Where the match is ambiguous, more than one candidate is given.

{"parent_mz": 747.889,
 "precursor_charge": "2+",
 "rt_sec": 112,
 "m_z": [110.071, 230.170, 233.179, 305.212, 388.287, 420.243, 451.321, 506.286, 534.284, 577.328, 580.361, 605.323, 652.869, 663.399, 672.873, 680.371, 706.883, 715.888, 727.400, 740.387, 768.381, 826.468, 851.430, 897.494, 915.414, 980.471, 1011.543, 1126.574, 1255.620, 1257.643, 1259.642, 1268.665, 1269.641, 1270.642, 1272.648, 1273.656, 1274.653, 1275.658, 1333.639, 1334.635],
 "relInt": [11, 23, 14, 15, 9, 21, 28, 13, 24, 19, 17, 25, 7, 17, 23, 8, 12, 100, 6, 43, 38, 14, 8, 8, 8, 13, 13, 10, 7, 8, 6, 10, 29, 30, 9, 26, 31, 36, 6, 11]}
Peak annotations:
precursor-CH4SO++ 715.888
a4 740.387
b4 768.381
y1 451.321
b3 605.323
b2 534.284
b1 420.243
a3 577.328
y2 580.361
y3-CH4SO 663.399
intact tag 305.212
y4-CH4SO 826.468
b6-CH4SO 980.471
y6-CH4SO 1011.543
a2 506.286
b5 915.414
y3 727.400
Candidate peptides:
  (tmtpro)-DNAYM(ox)EK(tmtpro) 99%
Molecular formula: C52[13C]14H105N11[15N]4O21S
Theoretical neutral mass: 1493.7681 Da
Intensity explained: 55%
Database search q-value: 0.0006
Protein match: Pyruvate kinase PKM (PKM, P14618)
Position in protein: 145-151
Species: Homo sapiens
Specificity: one end was not made by the enzyme

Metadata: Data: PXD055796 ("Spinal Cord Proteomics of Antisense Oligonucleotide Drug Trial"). The biological material was derived from Homo sapiens. Experimental condition: run type: fraction series; material: spinal cord tissue; extract: high-pH reversed-phase peptide fraction; fraction: 55. Enzyme used for proteolysis: trypsin. The measurements used Orbitrap Astral as the mass spectrometer and HCD for fragmentation.